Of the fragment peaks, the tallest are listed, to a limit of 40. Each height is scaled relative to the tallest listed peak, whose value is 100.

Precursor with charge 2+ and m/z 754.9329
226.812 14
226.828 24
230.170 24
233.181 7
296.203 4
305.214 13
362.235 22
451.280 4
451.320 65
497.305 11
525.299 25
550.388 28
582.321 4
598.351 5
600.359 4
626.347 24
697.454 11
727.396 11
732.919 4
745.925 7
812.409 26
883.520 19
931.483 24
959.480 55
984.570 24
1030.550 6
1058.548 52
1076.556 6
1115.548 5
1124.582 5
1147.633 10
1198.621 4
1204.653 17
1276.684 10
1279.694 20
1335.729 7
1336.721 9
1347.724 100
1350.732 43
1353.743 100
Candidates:
  [+304.2071]-GYTEGFVK[+304.2071] - 99%
Modified residues: a TMTpro tag on the N-terminus and a TMTpro tag on K8
Elemental formula: C58[13C]14H111N11[15N]4O19
Monoisotopic mass: 1507.8532 Da
Intensity explained: 50%
From protein: Dihydrolipoyl dehydrogenase (lpdA, Q6MJP0)
Position in protein: 394-401
Order not fixed by the main ion series: E4-G5
Explained peaks: intact tag at 305.214, b1 at 362.235, y1 at 451.320, a2 at 497.305, b2 at 525.299, y2 at 550.388, a3 at 598.351, b3 at 626.347, y3 at 697.454, precursor-H2O²⁺ at 745.925, b5 at 812.409, y5 at 883.520, a6 at 931.483, b6 at 959.480, y6 at 984.570, a7 at 1030.550, b7 at 1058.548, y7 at 1147.633

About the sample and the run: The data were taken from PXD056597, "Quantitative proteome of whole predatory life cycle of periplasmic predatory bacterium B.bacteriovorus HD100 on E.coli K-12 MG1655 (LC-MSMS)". The origin of the sample is Bdellovibrio bacteriovorus HD100. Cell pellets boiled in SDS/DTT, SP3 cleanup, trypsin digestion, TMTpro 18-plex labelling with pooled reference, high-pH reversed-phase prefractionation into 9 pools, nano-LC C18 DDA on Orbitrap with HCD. Conditions of this sample: strain: HD100 and K-12 MG1655; material: cell pellet; genotype: wild type; medium: Ca/HEPES buffer. Digestion protease: trypsin. MS/MS acquired on Orbitrap Fusion Lumos.